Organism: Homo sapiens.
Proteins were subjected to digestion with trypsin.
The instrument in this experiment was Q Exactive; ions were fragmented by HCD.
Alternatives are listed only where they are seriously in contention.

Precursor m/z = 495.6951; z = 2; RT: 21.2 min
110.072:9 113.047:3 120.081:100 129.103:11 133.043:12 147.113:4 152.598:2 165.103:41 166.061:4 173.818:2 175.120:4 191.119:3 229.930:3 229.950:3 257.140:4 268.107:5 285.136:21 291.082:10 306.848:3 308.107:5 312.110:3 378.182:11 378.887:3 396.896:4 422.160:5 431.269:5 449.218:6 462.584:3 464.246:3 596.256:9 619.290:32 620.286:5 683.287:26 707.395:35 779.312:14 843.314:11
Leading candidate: FC(cam)SM(ox)AC(cam)AK
Confidence in the match: 99%
Mods: carbamidomethylation on C2, oxidation on M4 and carbamidomethylation on C6
Theoretical neutral mass: 989.3769 Da
Precursor mass error: -1.3 ppm
Explained intensity: 58%
Bond coverage: 6 of 7
Residues the ladder does not order: C6-A7
Assigned peaks: 120.08 immonium F, 129.10 y1-H2O, 133.04 immonium C(cam), 147.11 y1, 308.11 b2, 378.18 y3, 422.16 y7++, 449.22 y4, 596.26 y5, 619.29 y6-CH4SO, 683.29 y6, 779.31 y7-CH4SO, 843.31 y7